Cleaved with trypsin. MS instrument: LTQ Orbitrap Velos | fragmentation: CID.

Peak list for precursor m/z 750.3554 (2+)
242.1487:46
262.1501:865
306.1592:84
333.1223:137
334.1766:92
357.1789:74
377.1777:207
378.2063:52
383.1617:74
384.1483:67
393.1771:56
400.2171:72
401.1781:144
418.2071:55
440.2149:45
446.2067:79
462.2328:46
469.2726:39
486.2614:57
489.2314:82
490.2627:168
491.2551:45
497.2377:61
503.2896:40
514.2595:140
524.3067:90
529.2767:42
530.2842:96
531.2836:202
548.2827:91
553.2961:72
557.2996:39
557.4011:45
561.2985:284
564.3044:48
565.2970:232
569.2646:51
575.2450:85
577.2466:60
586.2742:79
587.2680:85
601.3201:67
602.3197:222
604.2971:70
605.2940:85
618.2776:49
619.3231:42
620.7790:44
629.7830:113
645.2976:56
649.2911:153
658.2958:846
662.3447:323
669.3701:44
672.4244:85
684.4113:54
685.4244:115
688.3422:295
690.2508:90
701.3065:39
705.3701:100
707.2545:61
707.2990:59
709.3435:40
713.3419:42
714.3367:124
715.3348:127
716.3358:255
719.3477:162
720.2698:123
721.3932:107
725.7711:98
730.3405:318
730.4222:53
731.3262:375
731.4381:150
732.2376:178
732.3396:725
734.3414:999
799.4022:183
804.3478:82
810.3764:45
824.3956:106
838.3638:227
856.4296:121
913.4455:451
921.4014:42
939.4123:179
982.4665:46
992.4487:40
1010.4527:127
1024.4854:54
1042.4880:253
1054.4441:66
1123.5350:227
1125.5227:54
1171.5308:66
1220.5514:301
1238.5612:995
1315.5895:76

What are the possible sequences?
AIGSEEGGHTAIDSR, probability 0.99

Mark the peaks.
242.1487 = b3; 262.1501 = y2; 377.1777 = y3; 440.2149 = b5-H2O; 490.2627 = y4; 561.2985 = y5; 586.2742 = y11²⁺; 587.2680 = b6; 620.7790 = y12-H2O²⁺; 629.7830 = y12²⁺; 649.2911 = y13-H2O²⁺; 658.2958 = y13²⁺; 662.3447 = y6; 701.3065 = b8; 799.4022 = y7; 810.3764 = a9; 838.3638 = b9; 856.4296 = y8; 913.4455 = y9; 921.4014 = b10-H2O; 939.4123 = b10; 992.4487 = b11-H2O; 1010.4527 = b11; 1024.4854 = y10-H2O; 1042.4880 = y10; 1123.5350 = b12; 1171.5308 = y11; 1220.5514 = b13-H2O; 1238.5612 = b13; 1315.5895 = y13